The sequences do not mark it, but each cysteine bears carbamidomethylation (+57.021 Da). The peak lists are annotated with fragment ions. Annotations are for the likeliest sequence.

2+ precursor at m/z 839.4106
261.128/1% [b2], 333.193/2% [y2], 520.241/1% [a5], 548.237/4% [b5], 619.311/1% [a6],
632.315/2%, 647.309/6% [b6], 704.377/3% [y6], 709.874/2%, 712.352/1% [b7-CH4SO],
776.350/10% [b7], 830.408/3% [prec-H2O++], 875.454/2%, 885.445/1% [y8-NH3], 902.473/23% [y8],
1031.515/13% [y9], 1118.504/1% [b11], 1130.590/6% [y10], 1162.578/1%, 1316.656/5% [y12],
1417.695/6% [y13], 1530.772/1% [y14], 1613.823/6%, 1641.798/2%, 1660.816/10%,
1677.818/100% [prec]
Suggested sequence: M[+15.9949]LTGEVEPTSGQVWK [99%]
Molecular formula: C73H116N18O25S
Calculated monoisotopic mass: 1676.8080 Da
Precursor mass error: -0.8 ppm
Matched intensity: 89%
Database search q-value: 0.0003
Observed mass: 1676.807 Da

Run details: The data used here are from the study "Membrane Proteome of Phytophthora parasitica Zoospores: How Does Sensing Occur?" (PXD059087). In terms of species, the sample is from Phytophthora nicotianae. Recorded for this sample: material: zoospore cell body membrane fraction; time: zoospore stage; medium: V8 liquid medium, then 2% water agar for 7 days, zoospores released in water; extract: membrane-enriched (Mem-PER), SDS-PAGE gel band in-gel tryptic digest. Protein cleavage by trypsin. Instrument used: timsTOF Pro.